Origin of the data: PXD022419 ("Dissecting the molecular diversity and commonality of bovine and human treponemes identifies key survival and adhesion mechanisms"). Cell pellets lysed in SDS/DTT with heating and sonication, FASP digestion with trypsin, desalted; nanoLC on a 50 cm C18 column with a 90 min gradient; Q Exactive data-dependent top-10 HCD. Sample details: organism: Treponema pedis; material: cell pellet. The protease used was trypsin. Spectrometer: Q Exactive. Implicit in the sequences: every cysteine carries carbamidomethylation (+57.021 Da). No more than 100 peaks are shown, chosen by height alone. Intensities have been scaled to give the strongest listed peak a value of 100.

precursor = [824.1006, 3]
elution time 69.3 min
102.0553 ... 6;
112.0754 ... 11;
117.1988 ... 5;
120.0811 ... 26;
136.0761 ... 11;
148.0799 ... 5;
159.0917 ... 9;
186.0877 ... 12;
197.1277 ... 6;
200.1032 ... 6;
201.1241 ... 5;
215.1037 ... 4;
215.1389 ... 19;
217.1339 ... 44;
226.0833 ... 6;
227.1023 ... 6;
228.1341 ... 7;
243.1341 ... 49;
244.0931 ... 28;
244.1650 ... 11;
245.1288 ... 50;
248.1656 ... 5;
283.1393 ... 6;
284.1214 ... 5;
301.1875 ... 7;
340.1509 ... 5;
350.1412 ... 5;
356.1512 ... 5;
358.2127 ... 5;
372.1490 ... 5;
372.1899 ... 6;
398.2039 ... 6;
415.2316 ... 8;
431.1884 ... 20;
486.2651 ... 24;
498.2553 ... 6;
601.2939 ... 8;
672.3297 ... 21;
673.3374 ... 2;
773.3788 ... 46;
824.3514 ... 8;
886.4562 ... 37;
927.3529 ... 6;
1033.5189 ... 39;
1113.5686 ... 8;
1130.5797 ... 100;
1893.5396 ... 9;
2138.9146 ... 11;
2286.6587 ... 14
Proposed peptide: IELSSVANADINLPFITADANGPK [0.99]
Mods: none; Precursor mass error: +2.0 ppm; Share of listed intensity explained: 73%; Bonds covered: 12 of 23; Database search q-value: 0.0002
Marked peaks: imm E = 102.0553, imm F = 120.0811, internal AN = 186.0877, internal LS = 201.1241, a2 = 215.1389, internal PF-CO = 217.1339, internal IN = 228.1341, b2 = 243.1341, y2 = 244.1650, internal PF = 245.1288, y3 = 301.1875, internal LPF = 358.2127, internal ANAD = 372.1490, internal SVAN = 372.1899, y4-NH3 = 398.2039, y4 = 415.2316, y5 = 486.2651, y6 = 601.2939, y7 = 672.3297, y7 M+1 = 673.3374, y8 = 773.3788, y9 = 886.4562, y10 = 1033.5189, b11 = 1113.5686, y11 = 1130.5797